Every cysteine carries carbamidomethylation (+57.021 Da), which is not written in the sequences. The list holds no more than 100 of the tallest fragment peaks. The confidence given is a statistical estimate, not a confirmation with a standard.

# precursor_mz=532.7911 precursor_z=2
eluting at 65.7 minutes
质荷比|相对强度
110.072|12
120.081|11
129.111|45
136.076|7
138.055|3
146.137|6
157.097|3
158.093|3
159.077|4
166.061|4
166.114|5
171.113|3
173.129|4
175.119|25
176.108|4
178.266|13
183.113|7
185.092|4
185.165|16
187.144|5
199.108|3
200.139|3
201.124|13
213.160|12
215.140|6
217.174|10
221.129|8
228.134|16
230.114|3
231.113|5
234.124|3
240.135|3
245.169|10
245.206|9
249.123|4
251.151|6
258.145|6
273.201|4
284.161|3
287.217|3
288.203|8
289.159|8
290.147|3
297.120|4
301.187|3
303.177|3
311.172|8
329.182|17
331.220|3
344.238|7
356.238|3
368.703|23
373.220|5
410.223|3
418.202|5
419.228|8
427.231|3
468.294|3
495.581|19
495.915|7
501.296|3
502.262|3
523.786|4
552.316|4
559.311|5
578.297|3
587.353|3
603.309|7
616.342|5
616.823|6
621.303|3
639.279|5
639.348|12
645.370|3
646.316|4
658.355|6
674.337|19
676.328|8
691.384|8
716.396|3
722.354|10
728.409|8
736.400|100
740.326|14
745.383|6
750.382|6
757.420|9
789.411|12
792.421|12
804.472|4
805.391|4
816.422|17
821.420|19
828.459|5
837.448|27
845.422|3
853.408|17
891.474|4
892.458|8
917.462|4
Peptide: AGVTPSTIYR (98%)
Elemental formula: C47H77N13O15
Share of listed intensity explained: 32%
Cleavages seen: 5 of 9
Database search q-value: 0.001
From protein: Probable transcriptional regulator protein, TetR family (RHE_CH00565, Q2KCQ3)
Observed mass: 1063.568 Da
Order not shown by the fragments: A1-V3, T7-Y9
Marked peaks: 175.119: y1, 552.316: y4, 639.348: y5, 736.400: y6, 368.703: y6^2+, 837.448: y7, 419.228: y7^2+, 228.134: b3, 329.182: b4, 158.093: y1-17, 410.223: y7-18^2+, 311.172: b4-18, 200.139: a3, 301.187: a4, 523.786: prec-18^2+, 240.135: int(GVT-18), 258.145: int(GVT), 136.076: imm(Y)

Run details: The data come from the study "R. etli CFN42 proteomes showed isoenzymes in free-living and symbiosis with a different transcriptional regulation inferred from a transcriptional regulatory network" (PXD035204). Sample: Rhizobium etli CFN 42. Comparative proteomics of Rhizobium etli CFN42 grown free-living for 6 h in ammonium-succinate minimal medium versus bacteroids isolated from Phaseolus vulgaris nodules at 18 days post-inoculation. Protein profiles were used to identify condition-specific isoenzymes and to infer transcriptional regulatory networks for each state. Sample conditions: strain: CFN42; material: free-living cells; setting: free-living culture; time: 6 h growth; medium: minimal medium with ammonium chloride and succinate. Proteins were cut into peptides with trypsin. The peptide ions were fragmented by HCD; the mass spectrometer was LTQ.